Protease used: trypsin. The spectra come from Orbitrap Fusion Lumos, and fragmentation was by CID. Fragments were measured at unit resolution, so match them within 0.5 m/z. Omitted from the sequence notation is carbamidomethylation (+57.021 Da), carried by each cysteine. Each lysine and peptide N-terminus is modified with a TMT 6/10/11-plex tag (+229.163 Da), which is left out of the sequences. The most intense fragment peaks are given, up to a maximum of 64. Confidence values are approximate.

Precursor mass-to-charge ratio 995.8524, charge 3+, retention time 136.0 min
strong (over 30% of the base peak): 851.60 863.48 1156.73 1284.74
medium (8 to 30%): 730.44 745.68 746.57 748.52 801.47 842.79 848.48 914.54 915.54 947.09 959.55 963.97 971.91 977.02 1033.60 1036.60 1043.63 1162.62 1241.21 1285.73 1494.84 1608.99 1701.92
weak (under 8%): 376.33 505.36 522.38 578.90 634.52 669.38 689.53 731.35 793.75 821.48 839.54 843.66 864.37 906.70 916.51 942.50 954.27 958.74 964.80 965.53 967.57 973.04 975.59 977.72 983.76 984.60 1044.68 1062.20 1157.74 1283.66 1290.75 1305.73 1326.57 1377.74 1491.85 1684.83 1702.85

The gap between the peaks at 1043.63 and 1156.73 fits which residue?
The match is leucine or isoleucine (L/I): gap 113.10, residue mass 113.08.

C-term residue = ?
Residue: lysine (K).

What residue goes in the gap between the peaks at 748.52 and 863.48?
The residue matching the gap of 114.96 is aspartate (D), residue mass 115.03.

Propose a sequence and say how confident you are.
1. TQDGVALEIQPLNSQEGIDNEEK, high

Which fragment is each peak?
376.33  y1
505.36  y2
634.52  y3
748.52  y4
863.48  y5
1033.60  y7
1162.62  y8
1290.75  y9
1377.74  y10
689.53  y10(2+)
1491.85  y11
1701.92  y13
851.60  y13(2+)
915.54  y14(2+)
971.91  y15(2+)
1036.60  y16(2+)
730.44  b5
801.47  b6
914.54  b7
1043.63  b8
1156.73  b9
1284.74  b10
1494.84  b12
1608.99  b13
848.48  b14(2+)
977.02  b16(2+)
1062.20  b18(2+)
1241.21  b21(2+)
1305.73  b22(2+)
959.55  y6-17
1684.83  y13-17
906.70  y14-18(2+)
839.54  b14-18(2+)
731.35  b5 iso1
864.37  y5 iso1
1044.68  b8 iso1
1157.74  b9 iso1
1285.73  b10 iso1
1702.85  y13 iso1

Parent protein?
Plasma membrane calcium-transporting ATPase 4 (ATP2B4, P23634), residues 315 to 337.

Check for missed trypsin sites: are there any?
Missed cleavages: none.

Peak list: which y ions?
y1, y2, y3, y4, y5, y7, y8, y9, y10, y11, y13, y14, y15 and y16.